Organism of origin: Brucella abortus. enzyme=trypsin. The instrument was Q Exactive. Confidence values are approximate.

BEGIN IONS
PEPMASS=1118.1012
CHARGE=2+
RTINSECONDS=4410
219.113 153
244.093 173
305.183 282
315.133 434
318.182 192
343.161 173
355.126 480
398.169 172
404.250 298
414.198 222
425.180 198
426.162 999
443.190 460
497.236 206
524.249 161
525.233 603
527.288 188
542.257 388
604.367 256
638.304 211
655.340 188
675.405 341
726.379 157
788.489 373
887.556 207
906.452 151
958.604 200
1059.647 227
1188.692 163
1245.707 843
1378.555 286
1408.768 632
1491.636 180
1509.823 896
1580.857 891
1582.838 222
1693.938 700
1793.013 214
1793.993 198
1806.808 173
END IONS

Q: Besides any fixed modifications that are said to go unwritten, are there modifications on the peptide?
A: Modifications to report: none.

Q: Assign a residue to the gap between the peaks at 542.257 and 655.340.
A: The two peaks differ by 113.083; this matches leucine or isoleucine (L/I), residue mass 113.084.

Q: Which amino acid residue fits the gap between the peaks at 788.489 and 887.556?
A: The gap amounts to 99.067; the matching residue is valine (V) at residue mass 99.068.

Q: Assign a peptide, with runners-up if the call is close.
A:
1) QADGAVLATYGETAVLATVVSAK [firm, 99%]

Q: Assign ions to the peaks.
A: 244.093 = internal-ADG, 305.183 = y3, 315.133 = b3, 343.161 = internal-DGAV, 355.126 = b4-NH3, 404.250 = y4, 425.180 = b5-H2O, 426.162 = b5-NH3, 443.190 = b5, 524.249 = b6-H2O, 525.233 = b6-NH3, 542.257 = b6, 604.367 = y6, 655.340 = b7, 675.405 = y7, 726.379 = b8, 788.489 = y8, 887.556 = y9, 958.604 = y10, 1059.647 = y11, 1188.692 = y12, 1245.707 = y13, 1408.768 = y14, 1509.823 = y15, 1580.857 = y16, 1693.938 = y17, 1793.013 = y18

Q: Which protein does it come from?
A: Polyribonucleotide nucleotidyltransferase (pnp, Q57A96), residues 26 to 48.

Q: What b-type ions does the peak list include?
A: b3, b5, b6, b7 and b8.

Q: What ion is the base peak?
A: m/z 426.162 is identified as b5-NH3, representing the first 5 residues (QADGA), charge 1+ after loss of ammonia.